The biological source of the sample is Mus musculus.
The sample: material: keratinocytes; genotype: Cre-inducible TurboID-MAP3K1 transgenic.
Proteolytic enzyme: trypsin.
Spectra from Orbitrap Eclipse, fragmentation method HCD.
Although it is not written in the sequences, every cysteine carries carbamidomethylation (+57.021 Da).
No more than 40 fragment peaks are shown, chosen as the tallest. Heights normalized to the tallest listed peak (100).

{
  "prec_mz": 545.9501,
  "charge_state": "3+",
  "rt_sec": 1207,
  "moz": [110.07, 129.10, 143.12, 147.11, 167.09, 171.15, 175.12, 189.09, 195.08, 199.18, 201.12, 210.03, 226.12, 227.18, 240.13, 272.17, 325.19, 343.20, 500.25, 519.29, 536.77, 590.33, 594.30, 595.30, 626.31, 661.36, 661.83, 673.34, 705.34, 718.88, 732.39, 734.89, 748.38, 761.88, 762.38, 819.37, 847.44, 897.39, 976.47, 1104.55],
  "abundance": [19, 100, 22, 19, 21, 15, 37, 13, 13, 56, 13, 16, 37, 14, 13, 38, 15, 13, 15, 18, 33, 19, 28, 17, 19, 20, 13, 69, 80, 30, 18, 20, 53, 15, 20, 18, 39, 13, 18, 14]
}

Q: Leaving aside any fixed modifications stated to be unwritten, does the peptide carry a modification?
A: Yes, modified as follows: oxidation on M5.

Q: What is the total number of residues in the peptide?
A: Peptide length = 15 residues.

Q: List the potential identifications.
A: LLSAM(ox)KEDAAASKER (firm)

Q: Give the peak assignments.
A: y1 at 175.12, a2 at 199.18, b2 at 227.18, y4 at 519.29, y5 at 590.33, y11-CH4SO++ at 594.30, y11++ at 626.31, y6 at 661.36, y12++ at 661.83, y13-CH4SO++ at 673.34, y13++ at 705.34, y7 at 732.39, y14++ at 761.88, y14++ 13C at 762.38, y8 at 847.44, y9 at 976.47, y10 at 1104.55

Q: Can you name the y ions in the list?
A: y1, y4, y5, y6, y7, y8, y9, y10, y11, y12, y13 and y14.

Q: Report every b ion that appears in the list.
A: b2.

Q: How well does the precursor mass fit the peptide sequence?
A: Error in ppm: -0.8 (calculated m/z 545.9505).